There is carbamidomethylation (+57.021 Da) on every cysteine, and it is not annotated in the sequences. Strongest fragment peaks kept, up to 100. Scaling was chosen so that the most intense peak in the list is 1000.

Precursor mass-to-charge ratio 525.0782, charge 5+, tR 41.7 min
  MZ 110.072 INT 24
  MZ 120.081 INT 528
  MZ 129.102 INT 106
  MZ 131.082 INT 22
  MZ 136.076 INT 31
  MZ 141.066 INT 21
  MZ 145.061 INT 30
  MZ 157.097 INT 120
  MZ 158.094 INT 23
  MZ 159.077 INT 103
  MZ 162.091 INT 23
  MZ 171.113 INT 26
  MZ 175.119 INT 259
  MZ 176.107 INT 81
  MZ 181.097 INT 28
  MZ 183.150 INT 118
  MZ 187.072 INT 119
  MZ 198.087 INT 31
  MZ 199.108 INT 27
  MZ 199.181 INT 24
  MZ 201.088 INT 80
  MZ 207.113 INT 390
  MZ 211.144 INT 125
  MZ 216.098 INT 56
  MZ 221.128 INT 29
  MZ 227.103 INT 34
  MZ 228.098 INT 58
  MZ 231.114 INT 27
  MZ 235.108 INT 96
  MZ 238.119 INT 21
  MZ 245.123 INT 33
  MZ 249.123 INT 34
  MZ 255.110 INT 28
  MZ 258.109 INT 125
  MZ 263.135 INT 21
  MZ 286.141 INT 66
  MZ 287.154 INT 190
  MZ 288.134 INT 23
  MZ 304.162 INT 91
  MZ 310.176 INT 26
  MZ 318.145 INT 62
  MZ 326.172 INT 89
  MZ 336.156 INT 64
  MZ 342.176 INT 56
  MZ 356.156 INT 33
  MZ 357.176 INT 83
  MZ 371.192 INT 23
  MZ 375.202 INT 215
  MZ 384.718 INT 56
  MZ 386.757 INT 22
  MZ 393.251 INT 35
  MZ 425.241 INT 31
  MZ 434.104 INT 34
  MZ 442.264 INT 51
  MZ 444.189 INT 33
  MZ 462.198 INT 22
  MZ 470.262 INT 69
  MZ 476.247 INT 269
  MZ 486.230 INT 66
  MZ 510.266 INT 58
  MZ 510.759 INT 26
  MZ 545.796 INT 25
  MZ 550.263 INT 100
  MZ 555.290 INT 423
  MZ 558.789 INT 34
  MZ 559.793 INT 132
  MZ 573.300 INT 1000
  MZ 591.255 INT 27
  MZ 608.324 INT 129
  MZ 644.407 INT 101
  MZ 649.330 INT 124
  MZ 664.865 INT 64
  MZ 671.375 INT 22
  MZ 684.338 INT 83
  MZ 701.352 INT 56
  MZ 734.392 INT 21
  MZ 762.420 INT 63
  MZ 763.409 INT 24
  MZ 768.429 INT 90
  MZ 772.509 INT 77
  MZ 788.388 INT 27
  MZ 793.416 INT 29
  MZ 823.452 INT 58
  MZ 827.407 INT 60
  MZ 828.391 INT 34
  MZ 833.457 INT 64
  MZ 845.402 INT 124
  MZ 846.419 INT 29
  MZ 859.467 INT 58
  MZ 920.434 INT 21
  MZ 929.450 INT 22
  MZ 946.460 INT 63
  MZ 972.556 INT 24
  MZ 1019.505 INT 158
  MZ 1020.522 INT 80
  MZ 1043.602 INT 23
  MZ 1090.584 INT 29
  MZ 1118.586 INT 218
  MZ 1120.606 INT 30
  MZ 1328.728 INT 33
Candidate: VGEALVSHPEVPLISFTGSQPTAER, 99%
Mods: none; Formula: C116H185N31O38; Matched intensity: 78%; Protein's organism: Homo sapiens; Residues whose order the peaks leave open: V1-G2, V6-H8, P9-E10, I14-F16
Assigned peaks: 110.072 (immonium H); 120.081 (immonium F); 129.102 (a(2)); 131.082 (int(TG-CO)); 141.066 (int(TG-H2O)); 145.061 (int(GS)); 157.097 (b(2)); 158.094 (y(1)-NH3); 159.077 (int(TG)); 171.113 (int(PT-CO)); 175.119 (y(1)); 181.097 (int(PT-H2O)); 183.150 (int(PL-CO)); 187.072 (int(GE)); 198.087 (int(SQ-H2O)); 199.108 (int(PT)); 201.088 (int(EA)); 207.113 (int(SF-CO)); 211.144 (int(PL)); 216.098 (int(SQ)); 221.128 (int(FT-CO)); 227.103 (int(PE)); 231.114 (int(FT-H2O)); 235.108 (int(SF)); 249.123 (int(FT)); 258.109 (int(GEA)); 286.141 (b(3)); 287.154 (y(5)++); 304.162 (y(2)); 318.145 (int(SFT-H2O)); 326.172 (int(PEV)); 336.156 (int(SFT)); 342.176 (y(6)-H2O++); 357.176 (b(4)); 371.192 (int(GEAL)); 375.202 (y(3)); 442.264 (a(5)); 470.262 (b(5)); 476.247 (y(4)); 510.266 (b(10)++); 555.290 (y(5)-H2O); 559.793 (b(11)++); 573.300 (y(5)); 608.324 (b(12)++); 664.865 (b(13)++); 684.338 (y(6)-NH3); 701.352 (y(6)); 788.388 (y(7)); 793.416 (b(8)); 827.407 (y(8)-H2O); 828.391 (y(8)-NH3); 845.402 (y(8)); 946.460 (y(9)); 1019.505 (b(10)); 1090.584 (a(11)); 1118.586 (b(11)); 1328.728 (b(13))

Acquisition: Species of origin: Homo sapiens. Proteins were proteolysed with trypsin. Fragmentation was done with HCD.